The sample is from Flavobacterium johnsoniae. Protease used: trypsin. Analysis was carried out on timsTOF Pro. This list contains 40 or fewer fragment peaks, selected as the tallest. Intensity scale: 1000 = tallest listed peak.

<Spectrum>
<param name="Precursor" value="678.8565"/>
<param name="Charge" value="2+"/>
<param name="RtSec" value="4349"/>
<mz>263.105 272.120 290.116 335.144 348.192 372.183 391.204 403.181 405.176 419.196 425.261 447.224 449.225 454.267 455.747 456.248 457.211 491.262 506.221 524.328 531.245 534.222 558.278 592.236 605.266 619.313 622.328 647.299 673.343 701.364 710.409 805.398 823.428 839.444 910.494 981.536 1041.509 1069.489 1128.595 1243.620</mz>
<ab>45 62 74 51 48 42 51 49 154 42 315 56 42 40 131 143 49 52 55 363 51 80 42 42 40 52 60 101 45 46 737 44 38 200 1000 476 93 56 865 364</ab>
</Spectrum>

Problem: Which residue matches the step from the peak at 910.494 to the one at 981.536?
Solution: Difference 71.042, in line with alanine (A) (residue mass 71.037).

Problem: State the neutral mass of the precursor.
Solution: 1355.698 Da. Working: subtract the proton mass 1.00728 from the m/z, then multiply by 2.

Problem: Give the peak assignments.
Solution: 425.261: y3 | 524.328: y4 | 710.409: y5 | 839.444: y6 | 910.494: y7 | 455.747: y7^2 | 981.536: y8 | 491.262: y8^2 | 1128.595: y9 | 1243.620: y10 | 447.224: b4 | 647.299: b6 | 1069.489: b9 | 348.192: a3 | 1041.509: a9 | 405.176: internal DFAA | 456.248: y7^2+i

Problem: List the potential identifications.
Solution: IDFAAEWVHLR
Match confidence: confident
Close rivals: none in contention

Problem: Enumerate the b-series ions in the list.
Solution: b4, b6 and b9.

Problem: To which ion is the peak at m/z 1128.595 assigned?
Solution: Peak at m/z 1128.595, assigned y9: the last 9 residues (FAAEWVHLR), charge 1+.

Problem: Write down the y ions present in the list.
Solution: y3, y4, y5, y6, y7, y8, y9 and y10.